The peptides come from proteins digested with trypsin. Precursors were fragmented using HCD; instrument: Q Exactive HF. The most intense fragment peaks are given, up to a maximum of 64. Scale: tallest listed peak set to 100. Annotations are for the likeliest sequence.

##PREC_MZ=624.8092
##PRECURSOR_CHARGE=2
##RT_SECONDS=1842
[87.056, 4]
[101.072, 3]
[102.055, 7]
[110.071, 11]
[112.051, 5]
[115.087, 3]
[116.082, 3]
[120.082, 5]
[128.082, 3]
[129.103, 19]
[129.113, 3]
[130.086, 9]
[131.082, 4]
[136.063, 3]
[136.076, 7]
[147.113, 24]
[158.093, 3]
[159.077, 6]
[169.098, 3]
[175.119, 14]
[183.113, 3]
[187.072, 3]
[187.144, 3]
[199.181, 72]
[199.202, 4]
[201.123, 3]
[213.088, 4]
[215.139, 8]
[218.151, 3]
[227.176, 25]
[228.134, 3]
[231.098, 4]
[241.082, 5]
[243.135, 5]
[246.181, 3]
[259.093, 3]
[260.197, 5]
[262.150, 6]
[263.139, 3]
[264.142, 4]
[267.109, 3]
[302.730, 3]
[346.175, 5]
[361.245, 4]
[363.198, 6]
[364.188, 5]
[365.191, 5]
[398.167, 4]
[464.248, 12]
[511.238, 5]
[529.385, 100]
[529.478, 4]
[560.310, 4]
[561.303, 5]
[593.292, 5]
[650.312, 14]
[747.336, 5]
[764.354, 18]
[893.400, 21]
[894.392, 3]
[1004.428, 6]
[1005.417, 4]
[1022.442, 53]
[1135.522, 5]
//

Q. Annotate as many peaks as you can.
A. 175.119: y1 +R | 262.150: y2 +S | 363.198: y3 +T | 464.248: y4 +T | 593.292: y5 +E | 650.312: y6 +G | 764.354: y7 +N | 893.400: y8 +E | 1022.442: y9 +E | 1135.522: y10 +I | 227.176: b2 +LI | 158.093: y1-NH3 | 346.175: y3-NH3 | 747.336: y7-NH3 | 1004.428: y9-H2O | 1005.417: y9-NH3 | 199.181: a2 | 159.077: int. GE-CO | 187.072: int. GE | 213.088: int. ET-H2O | 215.139: int. IE-CO | 231.098: int. ET | 241.082: int. EE-H2O | 243.135: int. IE | 259.093: int. EE | 87.056: Imm-N | 102.055: Imm-E | 129.113: Imm-R

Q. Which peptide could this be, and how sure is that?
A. LIEENGETTSR
Reliability: 99%
Close rivals: none

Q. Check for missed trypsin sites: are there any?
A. None present.

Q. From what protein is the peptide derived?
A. FHA domain-containing protein (slmp-1, U4PEB6, Caenorhabditis elegans), residues 261 to 271.